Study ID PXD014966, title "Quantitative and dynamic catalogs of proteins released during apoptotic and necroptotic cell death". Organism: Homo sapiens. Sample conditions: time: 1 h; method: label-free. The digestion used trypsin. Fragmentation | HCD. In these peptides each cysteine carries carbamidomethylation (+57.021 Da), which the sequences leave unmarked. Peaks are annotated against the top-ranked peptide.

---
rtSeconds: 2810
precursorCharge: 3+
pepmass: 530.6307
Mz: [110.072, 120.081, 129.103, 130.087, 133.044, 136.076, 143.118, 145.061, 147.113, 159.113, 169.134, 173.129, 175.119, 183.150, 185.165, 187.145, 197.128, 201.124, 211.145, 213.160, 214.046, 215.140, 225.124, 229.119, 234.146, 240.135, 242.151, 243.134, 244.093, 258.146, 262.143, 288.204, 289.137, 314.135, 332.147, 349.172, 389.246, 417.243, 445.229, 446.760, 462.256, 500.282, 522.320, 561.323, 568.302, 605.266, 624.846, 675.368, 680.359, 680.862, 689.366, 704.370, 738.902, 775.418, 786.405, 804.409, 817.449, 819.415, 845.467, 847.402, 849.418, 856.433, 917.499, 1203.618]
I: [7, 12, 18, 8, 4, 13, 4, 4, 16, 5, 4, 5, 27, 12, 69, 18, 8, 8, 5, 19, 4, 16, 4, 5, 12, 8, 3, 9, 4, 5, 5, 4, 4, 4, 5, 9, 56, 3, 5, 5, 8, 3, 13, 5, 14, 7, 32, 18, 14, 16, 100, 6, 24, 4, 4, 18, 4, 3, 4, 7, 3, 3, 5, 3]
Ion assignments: y1 = 175.119; y2 = 288.204; y4 = 522.320; y6++ = 389.246; y7++ = 446.760; y9++ = 568.302; y10++ = 624.846; y11++ = 689.366; y12++ = 738.902; b2 = 213.160; b6-H2O = 680.359; a2 = 185.165; int(VE-CO) = 201.124; int(EL-CO) = 215.140; int(EL-H2O) = 225.124; int(VE) = 229.119; int(EL) = 243.134; int(NE) = 244.093; imm(H) = 110.072
Best hit: LVELNEDVRPHIR (99%)
Molecular formula: C69H116N22O21
Monoisotopic mass: 1588.8685 Da
Precursor error: +1.1 ppm
Explained intensity: 57%
Backbone bonds with an ion: 9 of 12
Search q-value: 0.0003
Protein match: CTD small phosphatase-like protein 2 (CTDSPL2, Q05D32)
Residues: 442-454
Neutral mass: 1588.870 Da
Stretches of unproven order: N5-E6, V8-R9, P10-H11